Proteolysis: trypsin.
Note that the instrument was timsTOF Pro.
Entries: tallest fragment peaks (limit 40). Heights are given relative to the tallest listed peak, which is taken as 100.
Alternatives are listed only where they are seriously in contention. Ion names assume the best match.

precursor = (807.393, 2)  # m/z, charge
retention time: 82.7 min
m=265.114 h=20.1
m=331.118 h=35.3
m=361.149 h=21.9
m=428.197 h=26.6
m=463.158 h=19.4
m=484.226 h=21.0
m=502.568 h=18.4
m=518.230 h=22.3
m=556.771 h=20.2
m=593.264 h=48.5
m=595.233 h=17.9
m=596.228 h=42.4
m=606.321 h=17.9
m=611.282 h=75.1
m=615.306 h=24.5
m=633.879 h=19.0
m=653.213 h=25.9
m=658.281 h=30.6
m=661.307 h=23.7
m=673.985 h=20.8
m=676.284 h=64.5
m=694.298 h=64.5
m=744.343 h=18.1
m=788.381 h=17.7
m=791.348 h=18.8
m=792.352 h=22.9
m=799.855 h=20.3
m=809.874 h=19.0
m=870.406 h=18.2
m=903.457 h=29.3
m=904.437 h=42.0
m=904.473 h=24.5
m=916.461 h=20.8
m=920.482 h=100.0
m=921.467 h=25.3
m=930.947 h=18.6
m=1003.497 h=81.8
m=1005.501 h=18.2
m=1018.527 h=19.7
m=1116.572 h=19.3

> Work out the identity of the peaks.
y8 at 920.482 | b9 at 1003.497 | y5 at 611.282 | b6-H2O at 676.284 | b6 at 694.298 | y5-H2O at 593.264 | b8 at 904.437 | y8-NH3 at 903.457 | b3-H2O at 361.149 | b2 at 265.114 | b10 at 1116.572 | b7 at 791.348 | b5 at 595.233

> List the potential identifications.
- TYNTDVPLVLMNSF, confident

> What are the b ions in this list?
b2, b5, b6, b7, b8, b9 and b10.

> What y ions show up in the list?
y5 and y8.